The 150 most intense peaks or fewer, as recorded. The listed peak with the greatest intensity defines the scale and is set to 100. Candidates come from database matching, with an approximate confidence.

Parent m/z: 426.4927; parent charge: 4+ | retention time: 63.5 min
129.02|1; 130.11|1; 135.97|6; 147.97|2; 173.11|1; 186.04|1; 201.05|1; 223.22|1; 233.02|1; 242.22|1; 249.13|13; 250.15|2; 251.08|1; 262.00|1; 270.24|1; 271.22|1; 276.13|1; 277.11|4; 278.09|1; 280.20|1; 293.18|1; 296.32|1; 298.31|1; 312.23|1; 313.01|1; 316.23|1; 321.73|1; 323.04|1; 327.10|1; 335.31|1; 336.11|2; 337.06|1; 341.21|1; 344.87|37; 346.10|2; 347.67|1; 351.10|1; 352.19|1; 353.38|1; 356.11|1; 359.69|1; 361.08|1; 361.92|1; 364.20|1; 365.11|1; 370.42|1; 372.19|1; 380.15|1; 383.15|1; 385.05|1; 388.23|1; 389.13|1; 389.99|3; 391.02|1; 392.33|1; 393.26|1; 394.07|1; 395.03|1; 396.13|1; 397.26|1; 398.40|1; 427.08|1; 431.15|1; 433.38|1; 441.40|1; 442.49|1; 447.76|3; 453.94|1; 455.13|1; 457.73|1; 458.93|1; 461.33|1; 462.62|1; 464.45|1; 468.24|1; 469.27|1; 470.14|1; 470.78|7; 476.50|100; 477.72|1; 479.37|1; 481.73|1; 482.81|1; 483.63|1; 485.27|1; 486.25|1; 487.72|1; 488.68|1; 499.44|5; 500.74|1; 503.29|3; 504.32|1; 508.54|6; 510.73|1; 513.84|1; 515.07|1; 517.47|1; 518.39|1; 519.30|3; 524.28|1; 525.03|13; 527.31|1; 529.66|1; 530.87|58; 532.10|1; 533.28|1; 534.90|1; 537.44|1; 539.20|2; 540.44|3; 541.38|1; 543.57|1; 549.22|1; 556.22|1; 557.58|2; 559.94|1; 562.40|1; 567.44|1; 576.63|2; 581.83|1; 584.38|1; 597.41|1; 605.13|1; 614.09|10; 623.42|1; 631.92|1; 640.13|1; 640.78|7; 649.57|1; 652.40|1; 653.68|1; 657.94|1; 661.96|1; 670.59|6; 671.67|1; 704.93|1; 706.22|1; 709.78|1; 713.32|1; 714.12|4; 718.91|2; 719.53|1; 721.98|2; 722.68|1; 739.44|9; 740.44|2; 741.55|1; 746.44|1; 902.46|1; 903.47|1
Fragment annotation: 135.97 imm Y, 249.13 a2, 277.11 b2, 336.11 a3, 344.87 y6++, 476.50 y13+++, 499.44 b9-H2O++, 503.29 y4, 504.32 y4 isotope, 508.54 b9++, 525.03 y14-H2O+++ or y14-NH3+++, 530.87 y14+++, 614.09 y11++, 670.59 y12++
Top candidate: LYSLLRGPDGKNIKE (0.99)
Modified residues: none
Mass error: +0.2 ppm
Cleavages seen: 6 of 14
Taxon: Schizosaccharomyces pombe

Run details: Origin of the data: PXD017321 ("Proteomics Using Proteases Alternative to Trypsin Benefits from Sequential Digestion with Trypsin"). The sample originates from Schizosaccharomyces pombe OY26. The sample: strain: oy26; material: whole cell lysate; extract: in-gel digest with GluC. enzyme=Glu-C. The instrument in this experiment was LTQ Orbitrap Elite; ions were fragmented by CID. Fragment tolerance: 0.5 m/z.